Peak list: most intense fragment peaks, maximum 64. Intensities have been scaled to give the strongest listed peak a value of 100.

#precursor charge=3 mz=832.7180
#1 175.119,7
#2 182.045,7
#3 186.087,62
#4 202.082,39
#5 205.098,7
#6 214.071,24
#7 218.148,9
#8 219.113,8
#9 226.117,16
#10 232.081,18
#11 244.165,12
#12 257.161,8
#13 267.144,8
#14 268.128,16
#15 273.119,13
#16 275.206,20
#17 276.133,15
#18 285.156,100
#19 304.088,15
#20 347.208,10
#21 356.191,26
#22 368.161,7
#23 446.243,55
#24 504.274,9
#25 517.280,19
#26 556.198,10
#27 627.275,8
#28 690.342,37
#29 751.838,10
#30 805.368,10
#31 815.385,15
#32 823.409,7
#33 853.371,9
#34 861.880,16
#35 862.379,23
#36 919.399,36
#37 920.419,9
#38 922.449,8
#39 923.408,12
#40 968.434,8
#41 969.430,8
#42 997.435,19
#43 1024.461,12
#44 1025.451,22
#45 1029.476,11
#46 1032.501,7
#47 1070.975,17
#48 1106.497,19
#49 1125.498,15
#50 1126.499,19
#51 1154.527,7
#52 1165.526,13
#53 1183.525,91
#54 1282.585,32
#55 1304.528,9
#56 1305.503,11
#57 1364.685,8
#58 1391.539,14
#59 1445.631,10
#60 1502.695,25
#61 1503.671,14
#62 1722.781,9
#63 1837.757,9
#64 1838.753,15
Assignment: NAVAFGVN(deam)GYGYVGTGYDGENDKK (very high, 98%)
PTMs: deamidation on N8
Theoretical neutral mass: 2495.1241 Da
Neutral mass: 2495.132 Da
Peak assignments:
#1 175.119,7 none
#2 182.045,7 none
#3 186.087,62 b2
#4 202.082,39 none
#5 205.098,7 int. FG
#6 214.071,24 none
#7 218.148,9 none
#8 219.113,8 int. AF
#9 226.117,16 none
#10 232.081,18 none
#11 244.165,12 none
#12 257.161,8 a3
#13 267.144,8 b3-H2O
#14 268.128,16 b3-NH3
#15 273.119,13 none
#16 275.206,20 y2
#17 276.133,15 int. AFG
#18 285.156,100 b3
#19 304.088,15 none
#20 347.208,10 none
#21 356.191,26 b4
#22 368.161,7 none
#23 446.243,55 none
#24 504.274,9 y4
#25 517.280,19 none
#26 556.198,10 none
#27 627.275,8 none
#28 690.342,37 y6
#29 751.838,10 y14^2
#30 805.368,10 y7
#31 815.385,15 none
#32 823.409,7 none
#33 853.371,9 y16-NH3^2
#34 861.880,16 y16^2
#35 862.379,23 y16^2+i
#36 919.399,36 y17^2
#37 920.419,9 none
#38 922.449,8 none
#39 923.408,12 none
#40 968.434,8 y8
#41 969.430,8 y8+i
#42 997.435,19 y19^2
#43 1024.461,12 none
#44 1025.451,22 y9
#45 1029.476,11 none
#46 1032.501,7 none
#47 1070.975,17 y20^2
#48 1106.497,19 y21^2
#49 1125.498,15 none
#50 1126.499,19 y10
#51 1154.527,7 none
#52 1165.526,13 y11-H2O
#53 1183.525,91 y11
#54 1282.585,32 y12
#55 1304.528,9 none
#56 1305.503,11 none
#57 1364.685,8 none
#58 1391.539,14 none
#59 1445.631,10 y13
#60 1502.695,25 y14
#61 1503.671,14 none
#62 1722.781,9 y16
#63 1837.757,9 y17
#64 1838.753,15 y17+i

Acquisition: Sample origin: Maribacter sp. MAR_2009_72. Sample details: strain: MAR_2009_72 (DSM 29384); material: cells; medium: HaHa_100V with 0.3 g/L casamino acids; treatment: galactose; dose: 2 g/L; time: harvest at OD600 0.25. Proteolysis was carried out with trypsin. The measurements used Q Exactive HF as the mass spectrometer and HCD for fragmentation.